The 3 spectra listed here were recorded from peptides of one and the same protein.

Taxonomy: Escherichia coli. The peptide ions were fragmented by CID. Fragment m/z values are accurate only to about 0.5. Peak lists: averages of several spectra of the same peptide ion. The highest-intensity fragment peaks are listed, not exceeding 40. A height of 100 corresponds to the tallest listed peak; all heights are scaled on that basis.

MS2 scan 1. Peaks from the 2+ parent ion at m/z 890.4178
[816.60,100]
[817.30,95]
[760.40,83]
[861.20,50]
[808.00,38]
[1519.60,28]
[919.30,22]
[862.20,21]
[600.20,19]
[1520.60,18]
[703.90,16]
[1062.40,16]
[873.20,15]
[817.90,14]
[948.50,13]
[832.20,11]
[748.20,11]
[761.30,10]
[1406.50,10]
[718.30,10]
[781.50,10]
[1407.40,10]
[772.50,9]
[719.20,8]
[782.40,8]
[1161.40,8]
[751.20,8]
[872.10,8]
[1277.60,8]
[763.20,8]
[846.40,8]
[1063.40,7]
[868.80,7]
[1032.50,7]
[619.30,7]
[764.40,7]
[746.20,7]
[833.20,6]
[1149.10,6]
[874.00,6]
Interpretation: AAPSYEELSNSQELLE (0.99)
Peaks accounted for: 619.30: b6, 718.30: y6, 748.20: b7, 832.20: y7, 833.20: y7 isotope, 861.20: b8, 862.20: b8 isotope, 919.30: y8, 1032.50: y9, 1062.40: b10, 1063.40: b10 isotope, 1161.40: y10, 1277.60: b12, 1406.50: b13, 1407.40: b13 isotope, 1519.60: b14, 1520.60: b14 isotope

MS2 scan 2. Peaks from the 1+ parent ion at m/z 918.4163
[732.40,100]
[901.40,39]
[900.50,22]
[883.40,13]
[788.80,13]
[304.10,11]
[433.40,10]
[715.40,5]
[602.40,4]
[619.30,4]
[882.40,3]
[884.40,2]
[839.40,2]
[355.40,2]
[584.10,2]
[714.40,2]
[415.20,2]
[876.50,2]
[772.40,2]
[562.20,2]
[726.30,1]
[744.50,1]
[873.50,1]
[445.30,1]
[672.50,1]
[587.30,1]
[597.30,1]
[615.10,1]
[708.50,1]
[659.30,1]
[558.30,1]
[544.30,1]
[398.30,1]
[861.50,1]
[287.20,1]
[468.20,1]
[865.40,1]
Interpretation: GEIGEEER (0.99)
Peaks accounted for: 304.10: y2, 433.40: y3, 619.30: y5, 732.40: y6, 900.50: prec-H2O, 901.40: prec-NH3

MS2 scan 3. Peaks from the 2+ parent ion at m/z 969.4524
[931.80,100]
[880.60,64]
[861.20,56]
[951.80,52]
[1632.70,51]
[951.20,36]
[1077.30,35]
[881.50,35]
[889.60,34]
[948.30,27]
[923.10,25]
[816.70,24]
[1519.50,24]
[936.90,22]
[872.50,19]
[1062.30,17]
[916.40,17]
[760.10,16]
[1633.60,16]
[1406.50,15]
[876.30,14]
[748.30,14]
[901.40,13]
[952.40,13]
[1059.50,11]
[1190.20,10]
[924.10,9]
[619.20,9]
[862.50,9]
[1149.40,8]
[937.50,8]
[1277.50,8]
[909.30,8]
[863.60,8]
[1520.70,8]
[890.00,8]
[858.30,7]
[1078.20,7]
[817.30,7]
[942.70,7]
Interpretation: AAPSYEELSNSQELLETG (0.99)
Peaks accounted for: 619.20: b6, 748.30: b7, 858.30: y8-H2O, 861.20: b8, 876.30: y8, 948.30: b9, 1059.50: y10-H2O, 1062.30: b10, 1077.30: y10, 1078.20: y10 isotope, 1149.40: b11, 1277.50: b12, 1406.50: b13, 1519.50: b14, 1520.70: b14 isotope, 1632.70: b15, 1633.60: b15 isotope

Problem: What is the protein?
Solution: ATP synthase subunit beta (atpD, P0ABB4).

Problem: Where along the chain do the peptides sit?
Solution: GEIGEEER (100-107), AAPSYEELSNSQELLE (113-128), AAPSYEELSNSQELLETG (113-130).

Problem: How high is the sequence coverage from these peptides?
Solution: Covered residues: 26/460 (6%).